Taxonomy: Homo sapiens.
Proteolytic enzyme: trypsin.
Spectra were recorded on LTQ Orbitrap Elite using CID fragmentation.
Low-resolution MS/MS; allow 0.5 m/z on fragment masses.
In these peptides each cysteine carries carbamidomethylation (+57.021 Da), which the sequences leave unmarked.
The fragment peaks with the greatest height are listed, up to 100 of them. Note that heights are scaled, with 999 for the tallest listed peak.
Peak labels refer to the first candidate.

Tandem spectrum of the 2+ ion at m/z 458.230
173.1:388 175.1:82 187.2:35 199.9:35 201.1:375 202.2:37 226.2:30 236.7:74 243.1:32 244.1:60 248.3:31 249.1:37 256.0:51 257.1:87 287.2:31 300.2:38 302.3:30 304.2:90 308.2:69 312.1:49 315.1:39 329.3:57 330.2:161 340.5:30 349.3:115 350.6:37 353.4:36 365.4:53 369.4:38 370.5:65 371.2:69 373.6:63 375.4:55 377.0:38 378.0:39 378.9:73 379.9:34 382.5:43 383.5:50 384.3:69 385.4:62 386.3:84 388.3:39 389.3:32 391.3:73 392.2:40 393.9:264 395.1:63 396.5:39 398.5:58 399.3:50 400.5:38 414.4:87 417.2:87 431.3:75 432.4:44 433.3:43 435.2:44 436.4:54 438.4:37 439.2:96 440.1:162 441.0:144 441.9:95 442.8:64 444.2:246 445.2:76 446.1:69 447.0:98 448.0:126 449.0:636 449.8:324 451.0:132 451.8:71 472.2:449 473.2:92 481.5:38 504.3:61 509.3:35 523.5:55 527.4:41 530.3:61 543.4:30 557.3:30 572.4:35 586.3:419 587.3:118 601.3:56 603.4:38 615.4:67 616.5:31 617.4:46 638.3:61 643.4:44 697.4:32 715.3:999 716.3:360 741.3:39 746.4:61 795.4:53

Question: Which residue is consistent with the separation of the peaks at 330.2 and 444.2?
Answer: A residue mass of 114.0, that of asparagine (N), matches the observed gap of 114.0.

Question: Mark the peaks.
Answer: y6 at 715.3 | prec-H2O++ at 449.0 | y4 at 472.2 | y5 at 586.3 | a2 at 173.1 | b2 at 201.1 | y6 isotope at 716.3 | b4 at 444.2 | b3 at 330.2 | y5 isotope at 587.3 | y6-H2O++ at 349.3 | y4 isotope at 473.2 | y2 at 304.2 | y1 at 175.1 | b4 isotope at 445.2 | b3-H2O at 312.1 | b7 at 741.3 | y6-H2O at 697.4 | y2-NH3 at 287.2

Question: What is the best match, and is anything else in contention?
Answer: SLENPAER
Confidence: almost certain

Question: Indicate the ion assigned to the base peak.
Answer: m/z 715.3 is identified as y6, representing the last 6 residues (ENPAER), charge 1+.

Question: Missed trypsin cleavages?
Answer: No site was missed.

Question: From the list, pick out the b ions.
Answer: b2, b3, b4 and b7.